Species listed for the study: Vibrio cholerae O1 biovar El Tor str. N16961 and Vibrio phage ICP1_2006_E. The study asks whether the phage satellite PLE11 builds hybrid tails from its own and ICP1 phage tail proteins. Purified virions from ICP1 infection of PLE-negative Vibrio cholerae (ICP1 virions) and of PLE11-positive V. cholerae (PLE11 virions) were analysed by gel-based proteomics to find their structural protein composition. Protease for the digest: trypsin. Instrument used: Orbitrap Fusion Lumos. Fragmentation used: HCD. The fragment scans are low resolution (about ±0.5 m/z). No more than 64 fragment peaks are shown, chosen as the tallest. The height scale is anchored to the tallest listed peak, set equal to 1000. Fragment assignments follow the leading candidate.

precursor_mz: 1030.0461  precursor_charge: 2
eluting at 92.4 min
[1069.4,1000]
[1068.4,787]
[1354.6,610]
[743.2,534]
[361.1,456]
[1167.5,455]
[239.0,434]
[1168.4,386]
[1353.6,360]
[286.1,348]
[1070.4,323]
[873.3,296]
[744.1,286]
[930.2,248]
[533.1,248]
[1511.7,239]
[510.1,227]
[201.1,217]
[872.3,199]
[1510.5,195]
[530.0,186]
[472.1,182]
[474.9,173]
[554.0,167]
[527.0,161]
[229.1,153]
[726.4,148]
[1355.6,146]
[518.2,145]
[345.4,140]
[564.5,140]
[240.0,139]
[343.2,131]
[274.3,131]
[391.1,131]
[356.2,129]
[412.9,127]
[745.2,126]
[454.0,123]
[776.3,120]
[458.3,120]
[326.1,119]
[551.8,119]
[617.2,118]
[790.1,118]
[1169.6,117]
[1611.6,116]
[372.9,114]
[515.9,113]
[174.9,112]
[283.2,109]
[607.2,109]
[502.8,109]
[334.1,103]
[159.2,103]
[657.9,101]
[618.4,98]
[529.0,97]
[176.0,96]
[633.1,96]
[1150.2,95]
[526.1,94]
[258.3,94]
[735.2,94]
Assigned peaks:
174.9 → y1 +R
361.1 → y3 +SV
533.1 → y5 +GD
743.2 → y7 +PI
872.3 → y8 +E
1068.4 → y10 +PV
1167.5 → y11 +V
1353.6 → y13 +SV
229.1 → b2 +DL
286.1 → b3 +G
607.2 → b6 +YTG
343.2 → y3-18
776.3 → b8-17
201.1 → a2
744.1 → y7+i
1168.4 → y11+i
Possible identities:
- DLGYTGVSVVPVEPIGDSVR, probability 99%
Mods: none; Elemental formula: C91H147N23O31; Theoretical neutral mass: 2058.0633 Da; Share of listed intensity explained: 37%; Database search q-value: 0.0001; Protein: Uncharacterized protein ORF192 (ORF192, F1D1L6); Location: 26-45